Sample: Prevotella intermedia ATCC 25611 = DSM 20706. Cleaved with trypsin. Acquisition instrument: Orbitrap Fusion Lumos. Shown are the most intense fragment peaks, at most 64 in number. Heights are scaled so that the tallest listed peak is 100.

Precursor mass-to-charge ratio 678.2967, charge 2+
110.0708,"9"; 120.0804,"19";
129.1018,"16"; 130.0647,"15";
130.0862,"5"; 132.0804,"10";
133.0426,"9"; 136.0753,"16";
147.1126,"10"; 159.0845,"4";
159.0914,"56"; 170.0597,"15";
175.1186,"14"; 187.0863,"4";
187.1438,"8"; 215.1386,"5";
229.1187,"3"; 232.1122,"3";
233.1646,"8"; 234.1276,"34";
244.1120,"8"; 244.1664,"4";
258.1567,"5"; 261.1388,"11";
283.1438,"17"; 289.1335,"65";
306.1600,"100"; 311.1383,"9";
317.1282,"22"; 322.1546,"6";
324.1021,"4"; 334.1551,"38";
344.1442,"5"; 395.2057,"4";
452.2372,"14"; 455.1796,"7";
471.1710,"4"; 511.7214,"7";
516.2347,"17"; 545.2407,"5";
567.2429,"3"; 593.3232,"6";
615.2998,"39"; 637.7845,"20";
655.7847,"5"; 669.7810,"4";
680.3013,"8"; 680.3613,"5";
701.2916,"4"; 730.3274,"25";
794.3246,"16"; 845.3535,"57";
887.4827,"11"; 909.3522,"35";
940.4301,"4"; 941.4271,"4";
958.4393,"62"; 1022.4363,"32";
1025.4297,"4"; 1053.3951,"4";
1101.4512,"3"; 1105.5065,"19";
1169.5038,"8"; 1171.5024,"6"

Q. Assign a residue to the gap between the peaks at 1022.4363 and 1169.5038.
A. The gap comes to 147.0675. The residue that fits is phenylalanine (F), residue mass 147.0684.

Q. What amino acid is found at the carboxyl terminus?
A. R (arginine).

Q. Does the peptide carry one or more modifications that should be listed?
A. Yes, record oxidation on M9.

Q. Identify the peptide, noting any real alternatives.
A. WFIDDYGHM[Oxidation]R (0.99)

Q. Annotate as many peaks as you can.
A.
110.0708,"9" [imm. H]; 120.0804,"19" [imm. F];
129.1018,"16" [unknown]; 130.0647,"15" [unknown];
130.0862,"5" [unknown]; 132.0804,"10" [unknown];
133.0426,"9" [unknown]; 136.0753,"16" [imm. Y];
147.1126,"10" [unknown]; 159.0845,"4" [unknown];
159.0914,"56" [imm. W]; 170.0597,"15" [unknown];
175.1186,"14" [y1]; 187.0863,"4" [unknown];
187.1438,"8" [unknown]; 215.1386,"5" [unknown];
229.1187,"3" [unknown]; 232.1122,"3" [unknown];
233.1646,"8" [unknown]; 234.1276,"34" [unknown];
244.1120,"8" [unknown]; 244.1664,"4" [unknown];
258.1567,"5" [y2-64]; 261.1388,"11" [unknown];
283.1438,"17" [unknown]; 289.1335,"65" [unknown];
306.1600,"100" [a2]; 311.1383,"9" [unknown];
317.1282,"22" [unknown]; 322.1546,"6" [y2];
324.1021,"4" [unknown]; 334.1551,"38" [b2];
344.1442,"5" [internal IDD]; 395.2057,"4" [unknown];
452.2372,"14" [y4-64]; 455.1796,"7" [y7^2];
471.1710,"4" [unknown]; 511.7214,"7" [y8^2];
516.2347,"17" [y4]; 545.2407,"5" [unknown];
567.2429,"3" [unknown]; 593.3232,"6" [unknown];
615.2998,"39" [y5-64]; 637.7845,"20" [unknown];
655.7847,"5" [unknown]; 669.7810,"4" [parent-17^2];
680.3013,"8" [unknown]; 680.3613,"5" [unknown];
701.2916,"4" [unknown]; 730.3274,"25" [y6-64];
794.3246,"16" [y6]; 845.3535,"57" [y7-64];
887.4827,"11" [unknown]; 909.3522,"35" [y7];
940.4301,"4" [unknown]; 941.4271,"4" [unknown];
958.4393,"62" [y8-64]; 1022.4363,"32" [y8];
1025.4297,"4" [unknown]; 1053.3951,"4" [unknown];
1101.4512,"3" [unknown]; 1105.5065,"19" [y9-64];
1169.5038,"8" [y9]; 1171.5024,"6" [unknown]

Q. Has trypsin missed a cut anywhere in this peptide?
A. Missed sites: 0.

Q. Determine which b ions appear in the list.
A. b2.